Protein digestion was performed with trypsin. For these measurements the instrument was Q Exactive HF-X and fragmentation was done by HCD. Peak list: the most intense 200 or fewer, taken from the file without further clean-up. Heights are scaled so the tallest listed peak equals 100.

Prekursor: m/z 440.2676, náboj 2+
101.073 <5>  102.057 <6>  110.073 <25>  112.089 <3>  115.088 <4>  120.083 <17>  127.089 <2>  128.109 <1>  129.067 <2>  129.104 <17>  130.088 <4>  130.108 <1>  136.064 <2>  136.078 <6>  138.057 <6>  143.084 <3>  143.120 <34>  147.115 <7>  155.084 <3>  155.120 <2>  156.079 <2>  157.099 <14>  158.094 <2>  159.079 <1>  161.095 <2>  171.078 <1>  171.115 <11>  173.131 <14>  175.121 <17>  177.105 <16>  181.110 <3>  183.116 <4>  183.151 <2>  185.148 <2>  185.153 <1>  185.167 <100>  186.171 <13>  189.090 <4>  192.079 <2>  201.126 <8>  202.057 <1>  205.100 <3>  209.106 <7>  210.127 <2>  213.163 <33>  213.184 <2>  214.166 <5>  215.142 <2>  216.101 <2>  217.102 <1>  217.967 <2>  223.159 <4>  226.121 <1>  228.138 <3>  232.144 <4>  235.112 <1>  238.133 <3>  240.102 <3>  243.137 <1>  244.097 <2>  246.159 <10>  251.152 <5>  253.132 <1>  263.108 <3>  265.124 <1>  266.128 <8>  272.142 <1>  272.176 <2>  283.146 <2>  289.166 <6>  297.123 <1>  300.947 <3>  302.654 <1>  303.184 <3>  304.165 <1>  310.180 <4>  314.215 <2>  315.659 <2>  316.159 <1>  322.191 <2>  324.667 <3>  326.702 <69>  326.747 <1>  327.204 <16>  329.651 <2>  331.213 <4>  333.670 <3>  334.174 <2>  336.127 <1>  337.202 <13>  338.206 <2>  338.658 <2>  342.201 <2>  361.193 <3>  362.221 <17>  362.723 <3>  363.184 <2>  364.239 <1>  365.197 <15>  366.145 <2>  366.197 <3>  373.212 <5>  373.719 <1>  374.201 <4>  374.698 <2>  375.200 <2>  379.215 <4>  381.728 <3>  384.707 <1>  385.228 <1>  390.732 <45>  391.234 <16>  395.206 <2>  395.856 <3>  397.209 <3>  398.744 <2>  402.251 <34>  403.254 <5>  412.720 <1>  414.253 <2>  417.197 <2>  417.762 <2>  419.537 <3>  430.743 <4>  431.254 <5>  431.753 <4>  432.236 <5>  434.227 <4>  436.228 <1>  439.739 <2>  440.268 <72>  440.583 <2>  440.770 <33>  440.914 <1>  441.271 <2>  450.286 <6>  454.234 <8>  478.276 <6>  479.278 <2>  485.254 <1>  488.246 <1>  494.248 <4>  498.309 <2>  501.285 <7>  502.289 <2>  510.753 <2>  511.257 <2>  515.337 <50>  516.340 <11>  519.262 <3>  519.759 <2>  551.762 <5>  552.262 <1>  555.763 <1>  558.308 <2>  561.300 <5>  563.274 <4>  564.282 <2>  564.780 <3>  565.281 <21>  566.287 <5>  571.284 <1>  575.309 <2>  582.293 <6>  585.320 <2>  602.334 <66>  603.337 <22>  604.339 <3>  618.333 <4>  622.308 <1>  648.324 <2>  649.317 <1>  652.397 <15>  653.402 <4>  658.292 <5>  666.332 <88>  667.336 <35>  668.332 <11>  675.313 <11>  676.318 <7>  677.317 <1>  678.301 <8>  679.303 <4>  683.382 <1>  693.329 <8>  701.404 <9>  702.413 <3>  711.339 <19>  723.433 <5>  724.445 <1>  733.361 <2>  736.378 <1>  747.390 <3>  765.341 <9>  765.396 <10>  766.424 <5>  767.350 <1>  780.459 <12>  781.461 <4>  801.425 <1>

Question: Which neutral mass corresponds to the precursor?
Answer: Result 878.521 Da; calc: (m/z − 1.00728) × 2.

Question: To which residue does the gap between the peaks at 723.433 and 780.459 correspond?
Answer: That is a gap of 57.026, so it matches glycine (G) (residue mass 57.021).

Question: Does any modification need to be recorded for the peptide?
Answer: No reportable modification.

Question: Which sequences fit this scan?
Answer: VGAHIINR
Posterior probability: 0.99
Other candidates: none

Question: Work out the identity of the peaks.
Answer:
imm(H) 110.073
imm(R-NH3) 112.089
a2 129.104
a2 isotope 130.108
b2 157.099
y1-NH3 158.094
y1 175.121
b3-H2O 210.127
b3 228.138
internal-GAH 266.128
y2-NH3 272.142
y2 289.166
internal-AHI 322.191
y5 2+ 326.702
y5 2+ isotope 327.204
a4 337.202
a4 isotope 338.206
y6 2+ 362.221
y6 2+ isotope 362.723
internal-HII 364.239
b4 365.197
b4 isotope 366.197
internal-GAHI 379.215
y3-NH3 385.228
y7 2+ 390.732
y7 2+ isotope 391.234
y3 402.251
y3 isotope 403.254
precursor 2+ 440.268
precursor 2+ isotope 440.770
precursor 2+ 2nd isotope 441.271
y4-NH3 498.309
y4 515.337
y4 isotope 516.340
y5 652.397
y5 isotope 653.402
y6 723.433
y7 780.459
y7 isotope 781.461

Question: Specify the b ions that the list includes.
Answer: b2, b3 and b4.

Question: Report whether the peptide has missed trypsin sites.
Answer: There are none.

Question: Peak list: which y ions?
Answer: y1, y2, y3, y4, y5, y6 and y7.